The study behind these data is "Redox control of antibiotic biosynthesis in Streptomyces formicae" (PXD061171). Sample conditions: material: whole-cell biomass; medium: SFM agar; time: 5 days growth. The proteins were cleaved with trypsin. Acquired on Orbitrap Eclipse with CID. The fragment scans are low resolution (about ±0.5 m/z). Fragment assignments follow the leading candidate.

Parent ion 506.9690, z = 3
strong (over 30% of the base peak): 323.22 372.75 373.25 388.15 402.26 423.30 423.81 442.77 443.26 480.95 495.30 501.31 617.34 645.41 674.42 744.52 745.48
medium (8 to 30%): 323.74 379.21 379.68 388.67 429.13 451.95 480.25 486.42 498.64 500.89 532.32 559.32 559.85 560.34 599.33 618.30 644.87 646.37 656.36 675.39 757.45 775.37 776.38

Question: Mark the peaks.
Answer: y4 402.26, y7 617.34, y8 674.42, y9 775.37, y9^2 388.15, b2 532.32, b3 645.41, b4 744.52, b6^2 451.95, b7^2 480.25, b9^2 559.32, b11^2 644.87, y7-H2O 599.33, y8-H2O 656.36, y9-H2O 757.45, b6-H2O^2 442.77, precursor-H2O^3 501.31, b3 iso1 646.37

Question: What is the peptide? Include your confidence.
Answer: [TMTpro]-NILVTGGGTGIGR [0.99]

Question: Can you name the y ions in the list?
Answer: y4, y7, y8 and y9.

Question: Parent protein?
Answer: 3-oxoacyl-[acyl-carrier protein] reductase (KY5_0201, A0A291Q0H6), residues 4 to 16.